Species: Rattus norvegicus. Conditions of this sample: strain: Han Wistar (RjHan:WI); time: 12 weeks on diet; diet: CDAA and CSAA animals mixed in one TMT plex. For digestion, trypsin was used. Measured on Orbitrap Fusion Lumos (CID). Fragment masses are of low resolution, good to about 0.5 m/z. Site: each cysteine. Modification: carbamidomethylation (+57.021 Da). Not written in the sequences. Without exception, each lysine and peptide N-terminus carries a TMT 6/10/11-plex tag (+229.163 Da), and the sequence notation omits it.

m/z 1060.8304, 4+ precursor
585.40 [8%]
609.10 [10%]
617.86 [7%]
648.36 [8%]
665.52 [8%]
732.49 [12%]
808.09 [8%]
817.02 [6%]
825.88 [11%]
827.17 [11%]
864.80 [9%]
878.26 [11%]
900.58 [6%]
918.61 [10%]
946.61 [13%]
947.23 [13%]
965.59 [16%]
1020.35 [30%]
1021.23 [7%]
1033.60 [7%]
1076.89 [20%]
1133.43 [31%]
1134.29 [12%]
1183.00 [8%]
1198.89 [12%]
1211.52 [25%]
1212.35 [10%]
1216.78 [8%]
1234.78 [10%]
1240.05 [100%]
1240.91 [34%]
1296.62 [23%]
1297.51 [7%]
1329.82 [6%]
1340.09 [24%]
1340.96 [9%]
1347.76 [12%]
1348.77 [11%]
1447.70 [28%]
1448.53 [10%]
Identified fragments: 648.36 y4; 878.26 y11(2+); 946.61 y12(2+); 1020.35 y13(2+); 1076.89 y14(2+); 1133.43 y15(2+); 1183.00 y16(2+); 1211.52 y17(2+); 808.09 y17(3+); 1240.05 y18(2+); 827.17 y18(3+); 1296.62 y19(2+); 864.80 y19(3+); 1340.09 y20(2+); 1447.70 y22(2+); 965.59 y22(3+); 585.40 b3; 732.49 b4; 918.61 b6; 1033.60 b7; 1234.78 b9; 617.86 b9(2+); 1347.76 b10; 900.58 b6-18; 1216.78 b9-18; 1329.82 b10-18; 1348.77 b10 M+1
Proposed peptides:
1. ELLFSVDNSISQSIGGVILFHETLYQKDSQGK, probability 0.99
Modified residues: only the fixed ones; Theoretical neutral mass: 4239.3036 Da; Share of listed intensity explained: 76%; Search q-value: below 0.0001; Source protein: Fructose-bisphosphate aldolase B (Aldob, P00884); Organism: Rattus norvegicus; Measured neutral mass: 4239.292 Da; Residues whose order the peaks leave open: E1-L3, S5-V6, N8-S9, S11-Q12, E22-D28, S29-K32